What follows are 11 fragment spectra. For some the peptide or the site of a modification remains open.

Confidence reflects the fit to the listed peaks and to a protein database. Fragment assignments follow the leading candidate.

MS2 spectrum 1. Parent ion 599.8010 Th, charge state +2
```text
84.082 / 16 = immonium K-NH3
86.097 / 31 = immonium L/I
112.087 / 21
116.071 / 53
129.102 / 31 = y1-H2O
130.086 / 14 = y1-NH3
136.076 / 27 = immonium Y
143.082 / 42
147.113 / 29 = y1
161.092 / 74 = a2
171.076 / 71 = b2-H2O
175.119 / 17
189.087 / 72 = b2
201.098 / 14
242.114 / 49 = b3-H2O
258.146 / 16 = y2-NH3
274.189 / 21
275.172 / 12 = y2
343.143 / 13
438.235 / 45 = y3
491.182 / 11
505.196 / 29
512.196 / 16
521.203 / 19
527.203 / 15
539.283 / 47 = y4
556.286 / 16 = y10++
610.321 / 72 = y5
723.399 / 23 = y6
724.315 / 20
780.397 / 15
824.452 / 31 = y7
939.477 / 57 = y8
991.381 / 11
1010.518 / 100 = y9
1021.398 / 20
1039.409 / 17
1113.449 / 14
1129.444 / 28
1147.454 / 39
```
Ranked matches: {"STAS[+27.9949]TIATYQK": 0.90}
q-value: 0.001 | Neutral mass: 1197.587 Da | Stretches of unproven order: none

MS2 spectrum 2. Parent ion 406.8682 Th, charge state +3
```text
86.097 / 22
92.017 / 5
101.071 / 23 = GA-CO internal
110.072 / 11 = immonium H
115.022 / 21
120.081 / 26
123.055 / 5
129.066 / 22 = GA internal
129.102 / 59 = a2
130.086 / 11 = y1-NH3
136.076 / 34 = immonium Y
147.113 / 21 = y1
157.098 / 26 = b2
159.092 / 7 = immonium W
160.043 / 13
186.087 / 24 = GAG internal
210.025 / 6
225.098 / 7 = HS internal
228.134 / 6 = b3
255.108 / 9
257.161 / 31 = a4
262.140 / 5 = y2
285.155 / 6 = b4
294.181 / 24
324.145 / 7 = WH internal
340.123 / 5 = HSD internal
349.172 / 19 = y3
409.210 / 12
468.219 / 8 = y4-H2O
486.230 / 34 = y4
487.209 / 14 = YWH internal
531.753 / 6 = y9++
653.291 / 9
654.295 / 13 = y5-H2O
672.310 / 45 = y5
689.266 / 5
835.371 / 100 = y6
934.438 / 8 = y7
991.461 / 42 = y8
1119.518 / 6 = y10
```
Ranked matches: {"VGAGVYWHSDK": 0.99}
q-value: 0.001 | Neutral mass: 1217.583 Da | Specificity: one end was not made by the enzyme | Stretches of unproven order: none

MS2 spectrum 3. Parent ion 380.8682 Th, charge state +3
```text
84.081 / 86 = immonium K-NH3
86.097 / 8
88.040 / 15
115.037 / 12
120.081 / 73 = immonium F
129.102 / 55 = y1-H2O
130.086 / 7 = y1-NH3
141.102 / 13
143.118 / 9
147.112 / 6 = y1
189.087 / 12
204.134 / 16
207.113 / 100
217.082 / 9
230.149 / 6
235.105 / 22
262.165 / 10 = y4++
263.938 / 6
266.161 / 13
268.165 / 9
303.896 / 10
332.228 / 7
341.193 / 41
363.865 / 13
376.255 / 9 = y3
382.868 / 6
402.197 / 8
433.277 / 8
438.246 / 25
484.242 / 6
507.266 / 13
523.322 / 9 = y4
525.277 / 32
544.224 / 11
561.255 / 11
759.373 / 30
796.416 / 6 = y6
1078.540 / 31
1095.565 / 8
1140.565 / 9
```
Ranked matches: {"KSETD[+57.0215]FTKK": 0.35, "KSE[+57.0215]TDFTKK": 0.25, "KSETDFTK[+57.0215]K": 0.05}
The doubt is over which residue is modified.
Neutral mass: 1139.583 Da

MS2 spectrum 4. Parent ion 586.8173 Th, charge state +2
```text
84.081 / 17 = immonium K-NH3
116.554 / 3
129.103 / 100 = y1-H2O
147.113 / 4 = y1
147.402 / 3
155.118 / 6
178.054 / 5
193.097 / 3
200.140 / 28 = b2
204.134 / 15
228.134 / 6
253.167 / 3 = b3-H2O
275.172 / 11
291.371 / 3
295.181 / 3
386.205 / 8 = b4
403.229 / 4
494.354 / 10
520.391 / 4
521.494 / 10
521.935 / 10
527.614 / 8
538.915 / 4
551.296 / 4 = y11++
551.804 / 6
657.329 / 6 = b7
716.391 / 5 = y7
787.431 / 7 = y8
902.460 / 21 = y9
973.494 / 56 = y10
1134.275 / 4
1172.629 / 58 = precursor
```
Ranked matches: {"AKADAEAAAK[+27.9949]AK": 0.80}
Neutral mass: 1171.620 Da

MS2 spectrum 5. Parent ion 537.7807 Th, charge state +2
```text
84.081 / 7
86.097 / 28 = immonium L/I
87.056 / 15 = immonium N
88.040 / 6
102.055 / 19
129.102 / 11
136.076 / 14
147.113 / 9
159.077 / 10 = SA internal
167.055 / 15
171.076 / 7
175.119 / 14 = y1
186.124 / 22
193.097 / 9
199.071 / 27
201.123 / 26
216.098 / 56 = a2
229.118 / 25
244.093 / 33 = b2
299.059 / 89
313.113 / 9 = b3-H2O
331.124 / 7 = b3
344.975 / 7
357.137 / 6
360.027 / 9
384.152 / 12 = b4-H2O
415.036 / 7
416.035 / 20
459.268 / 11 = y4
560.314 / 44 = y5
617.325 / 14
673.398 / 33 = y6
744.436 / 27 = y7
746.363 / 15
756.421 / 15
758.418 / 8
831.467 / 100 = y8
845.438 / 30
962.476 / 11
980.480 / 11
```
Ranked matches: {"GE[+57.0215]SALTNAVR": 0.50, "[+57.0215]-GESALTNAVR": 0.20}
The doubt is over which residue is modified.
Neutral mass: 1073.547 Da

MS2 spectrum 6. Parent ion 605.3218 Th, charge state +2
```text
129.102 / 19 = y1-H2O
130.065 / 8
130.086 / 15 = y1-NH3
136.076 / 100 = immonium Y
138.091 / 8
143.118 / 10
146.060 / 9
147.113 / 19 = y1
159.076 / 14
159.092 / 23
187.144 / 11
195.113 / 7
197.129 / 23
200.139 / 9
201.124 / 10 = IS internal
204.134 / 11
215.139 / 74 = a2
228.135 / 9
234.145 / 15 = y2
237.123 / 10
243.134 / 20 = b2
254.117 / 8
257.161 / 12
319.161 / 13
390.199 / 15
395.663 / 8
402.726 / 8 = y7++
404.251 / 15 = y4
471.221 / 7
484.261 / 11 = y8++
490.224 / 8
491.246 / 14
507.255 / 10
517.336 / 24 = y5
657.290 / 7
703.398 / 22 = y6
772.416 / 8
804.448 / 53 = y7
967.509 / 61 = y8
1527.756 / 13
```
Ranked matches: {"EIYTE[+57.0215]LGISK": 0.90}
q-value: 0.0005 | Neutral mass: 1208.629 Da | Stretches of unproven order: E1-I2, G7-I8

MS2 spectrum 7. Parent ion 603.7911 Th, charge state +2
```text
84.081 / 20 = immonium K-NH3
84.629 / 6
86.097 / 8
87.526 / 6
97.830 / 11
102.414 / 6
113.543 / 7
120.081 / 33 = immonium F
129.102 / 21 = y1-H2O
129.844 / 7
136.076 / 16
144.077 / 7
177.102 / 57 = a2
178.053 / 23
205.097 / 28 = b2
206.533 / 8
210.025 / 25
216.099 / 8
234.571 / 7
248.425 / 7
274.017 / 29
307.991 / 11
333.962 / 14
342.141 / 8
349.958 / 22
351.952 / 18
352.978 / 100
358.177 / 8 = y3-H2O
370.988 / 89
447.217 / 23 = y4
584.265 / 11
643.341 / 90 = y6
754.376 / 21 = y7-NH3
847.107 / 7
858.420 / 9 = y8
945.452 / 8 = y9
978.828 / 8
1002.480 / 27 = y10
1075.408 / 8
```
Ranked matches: {"GFGSSQPVAS[+27.9949]NK": 0.40}
Neutral mass: 1205.568 Da

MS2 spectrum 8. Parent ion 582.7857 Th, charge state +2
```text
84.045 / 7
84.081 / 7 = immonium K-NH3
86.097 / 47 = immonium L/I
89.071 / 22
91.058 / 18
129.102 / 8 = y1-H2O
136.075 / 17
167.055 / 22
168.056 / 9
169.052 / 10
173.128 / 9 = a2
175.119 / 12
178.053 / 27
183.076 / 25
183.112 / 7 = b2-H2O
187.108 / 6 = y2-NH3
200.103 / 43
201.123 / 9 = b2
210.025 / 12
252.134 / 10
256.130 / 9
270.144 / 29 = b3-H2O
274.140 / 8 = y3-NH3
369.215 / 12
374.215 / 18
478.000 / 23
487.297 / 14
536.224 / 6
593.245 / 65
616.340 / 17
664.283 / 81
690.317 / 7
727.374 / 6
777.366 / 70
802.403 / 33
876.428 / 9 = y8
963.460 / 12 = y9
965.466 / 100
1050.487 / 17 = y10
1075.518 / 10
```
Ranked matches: {"ISSDKMNPSGK as its M+1 isotope": 0.60}
Neutral mass: 1163.557 Da (M+1 peak)

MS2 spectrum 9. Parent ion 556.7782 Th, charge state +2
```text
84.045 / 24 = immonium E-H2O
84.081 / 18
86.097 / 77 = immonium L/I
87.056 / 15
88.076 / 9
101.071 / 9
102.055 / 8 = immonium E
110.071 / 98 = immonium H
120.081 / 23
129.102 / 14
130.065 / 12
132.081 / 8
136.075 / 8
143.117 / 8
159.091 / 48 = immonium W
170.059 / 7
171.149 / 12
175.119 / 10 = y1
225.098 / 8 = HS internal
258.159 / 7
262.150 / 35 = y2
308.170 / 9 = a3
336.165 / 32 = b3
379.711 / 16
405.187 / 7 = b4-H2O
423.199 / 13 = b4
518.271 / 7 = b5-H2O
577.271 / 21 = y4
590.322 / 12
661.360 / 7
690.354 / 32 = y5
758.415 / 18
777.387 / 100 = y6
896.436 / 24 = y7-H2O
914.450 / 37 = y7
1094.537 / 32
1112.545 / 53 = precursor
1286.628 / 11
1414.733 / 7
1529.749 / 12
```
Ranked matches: {"[+27.9949]-GIHSLWESR": 0.85}
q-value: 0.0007 | Neutral mass: 1111.542 Da | Stretches of unproven order: G1-I2, W6-E7

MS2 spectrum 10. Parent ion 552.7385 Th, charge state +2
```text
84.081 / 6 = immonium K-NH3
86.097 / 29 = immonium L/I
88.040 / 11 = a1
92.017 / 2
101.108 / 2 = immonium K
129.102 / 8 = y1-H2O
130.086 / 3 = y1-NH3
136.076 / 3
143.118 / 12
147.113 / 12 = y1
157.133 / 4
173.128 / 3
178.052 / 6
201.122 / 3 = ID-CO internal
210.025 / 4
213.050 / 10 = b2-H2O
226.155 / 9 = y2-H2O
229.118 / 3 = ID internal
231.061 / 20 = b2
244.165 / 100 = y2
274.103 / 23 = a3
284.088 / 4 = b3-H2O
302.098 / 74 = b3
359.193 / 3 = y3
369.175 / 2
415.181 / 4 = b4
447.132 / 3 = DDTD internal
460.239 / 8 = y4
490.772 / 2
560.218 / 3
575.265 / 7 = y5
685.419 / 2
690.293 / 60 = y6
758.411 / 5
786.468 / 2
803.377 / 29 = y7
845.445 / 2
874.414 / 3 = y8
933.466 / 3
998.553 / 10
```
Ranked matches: {"[+27.9949]-SDAIDDTDPK": 0.70, "S[+27.9949]DAIDDTDPK": 0.15}
The doubt is over which residue is modified.
Neutral mass: 1103.462 Da

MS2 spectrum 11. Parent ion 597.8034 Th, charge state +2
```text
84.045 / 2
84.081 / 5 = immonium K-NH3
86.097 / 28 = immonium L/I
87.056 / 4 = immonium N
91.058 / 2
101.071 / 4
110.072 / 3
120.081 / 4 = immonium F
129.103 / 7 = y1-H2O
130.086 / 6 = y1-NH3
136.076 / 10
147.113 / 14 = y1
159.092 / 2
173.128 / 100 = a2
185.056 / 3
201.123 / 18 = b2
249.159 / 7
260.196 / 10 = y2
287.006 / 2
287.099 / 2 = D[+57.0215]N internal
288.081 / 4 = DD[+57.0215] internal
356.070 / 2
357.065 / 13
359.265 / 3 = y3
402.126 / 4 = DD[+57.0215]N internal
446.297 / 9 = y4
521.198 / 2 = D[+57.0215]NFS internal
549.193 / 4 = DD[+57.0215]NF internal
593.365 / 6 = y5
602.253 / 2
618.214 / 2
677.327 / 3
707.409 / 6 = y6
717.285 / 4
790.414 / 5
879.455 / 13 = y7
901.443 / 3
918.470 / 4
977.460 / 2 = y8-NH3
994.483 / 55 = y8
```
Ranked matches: {"SLDD[+57.0215]NFSVIK": 0.75}
Neutral mass: 1193.592 Da

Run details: The analysed material came from Flavobacterium johnsoniae. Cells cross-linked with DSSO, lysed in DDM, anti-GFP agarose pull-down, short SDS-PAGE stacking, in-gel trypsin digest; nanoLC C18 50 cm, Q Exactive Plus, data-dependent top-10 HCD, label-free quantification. Digestion: trypsin. The measurements were made on Q Exactive Plus. Fragment peaks have been charge-reduced to 1+ wherever their charge could be determined.